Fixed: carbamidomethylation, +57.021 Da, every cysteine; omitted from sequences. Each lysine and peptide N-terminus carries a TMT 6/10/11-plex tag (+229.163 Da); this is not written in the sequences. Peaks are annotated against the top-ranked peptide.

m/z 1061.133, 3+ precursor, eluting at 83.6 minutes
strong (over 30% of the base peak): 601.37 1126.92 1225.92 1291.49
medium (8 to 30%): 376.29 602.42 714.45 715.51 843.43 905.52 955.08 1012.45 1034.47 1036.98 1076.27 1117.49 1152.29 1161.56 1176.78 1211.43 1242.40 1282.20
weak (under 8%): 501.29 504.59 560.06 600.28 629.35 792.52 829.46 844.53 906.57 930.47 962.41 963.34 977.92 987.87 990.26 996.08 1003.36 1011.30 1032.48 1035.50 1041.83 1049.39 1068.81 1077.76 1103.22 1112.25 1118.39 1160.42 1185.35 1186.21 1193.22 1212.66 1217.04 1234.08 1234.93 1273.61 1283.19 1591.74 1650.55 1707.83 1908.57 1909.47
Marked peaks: 376.29 is y1; 601.37 is y3; 714.45 is y4; 843.43 is y5; 930.47 is y6; 1273.61 is y9; 501.29 is b3; 629.35 is b4; 792.52 is b5; 905.52 is b6; 1034.47 is b7; 1650.55 is b11; 1908.57 is b13; 955.08 is b13++; 1011.30 is b14++; 1076.27 is b15++; 1126.92 is b16++; 1291.49 is b19++; 962.41 is b14-H3PO4++; 1117.49 is b16-H2O++; 1225.92 is b18-H2O++; 1242.40 is b19-H3PO4++; 1282.20 is b19-H2O++; 602.42 is y3 iso1; 715.51 is y4 iso1; 844.53 is y5 iso1; 906.57 is b6 iso1; 1035.50 is b7 iso1; 1909.47 is b13 iso1
Best match: TAVQYIES[+79.9663]S[+79.9663]DS[+79.9663]EEIETSELPQK
Assignment confidence: probable, 95%
Modifications: phosphorylation on S8, phosphorylation on S9 and phosphorylation on S11; Chemical formula: C121[13C]8H210N27[15N]2O57P3; Protein match: Helicase-like transcription factor (HLTF, Q14527); Species: Homo sapiens; Measured neutral mass: 3180.377 Da

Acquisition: The biological material was derived from Homo sapiens. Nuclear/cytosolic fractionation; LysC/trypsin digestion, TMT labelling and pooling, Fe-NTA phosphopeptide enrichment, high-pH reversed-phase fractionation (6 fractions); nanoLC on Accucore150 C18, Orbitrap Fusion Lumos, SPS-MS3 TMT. Conditions of this sample: strain: HEK293T; material: cells; extract: phosphopeptide enrichment (Fe-NTA); fraction: 3. The digestion used trypsin. Instrument: Orbitrap Fusion Lumos; fragmentation: CID. Expect fragment mass errors of up to 0.5 m/z.